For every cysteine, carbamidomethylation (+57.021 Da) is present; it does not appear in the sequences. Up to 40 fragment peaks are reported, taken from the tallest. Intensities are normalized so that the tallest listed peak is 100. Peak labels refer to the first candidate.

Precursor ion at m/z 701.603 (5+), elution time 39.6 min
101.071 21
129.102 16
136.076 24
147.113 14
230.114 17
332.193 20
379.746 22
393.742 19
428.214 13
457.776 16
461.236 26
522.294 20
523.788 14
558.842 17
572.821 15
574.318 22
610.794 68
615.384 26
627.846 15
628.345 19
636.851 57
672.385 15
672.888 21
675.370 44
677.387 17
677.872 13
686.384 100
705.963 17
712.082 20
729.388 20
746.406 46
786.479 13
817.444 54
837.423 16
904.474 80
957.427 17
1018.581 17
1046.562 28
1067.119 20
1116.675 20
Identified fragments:
y1	147.113
y3	332.193
y4	461.236
y5	574.318
y6	675.370
y7	746.406
y8	817.444
y9	904.474
y19++	1018.581
y20++	1067.119
b7	786.479
b7++	393.742
b8++	457.776
b9++	522.294
b10++	572.821
b11++	636.851
b12++	686.384
y1-H2O	129.102
y7-NH3	729.388
b11-H2O++	627.846
b11-NH3++	628.345
b12-H2O++	677.387
b12-NH3++	677.872
internal-TQ	230.114
internal-IEGQ	428.214
imm(Q)	101.071
Interpretation: KRLSSTLQETQVPPVKKPIVEQLSAATIEGQK
Certainty: 90%
Formula: C154H267N43O49
Calculated monoisotopic mass: 3502.9723 Da
Source protein: DNA-binding protein RFX7 (RFX7, Q2KHR2)
Protein positions: 658-689
Species: Homo sapiens
Order taken from the database: K1-L7, P14-L23, G30-Q31

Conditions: The sample material stems from Homo sapiens. Experimental condition: strain: HEK293T; medium: DMEM with 10% fetal calf serum and 2 mM glutamine; method: Q Exactive, HCD, label-free. The digest was prepared with trypsin. How were the ions fragmented? By HCD.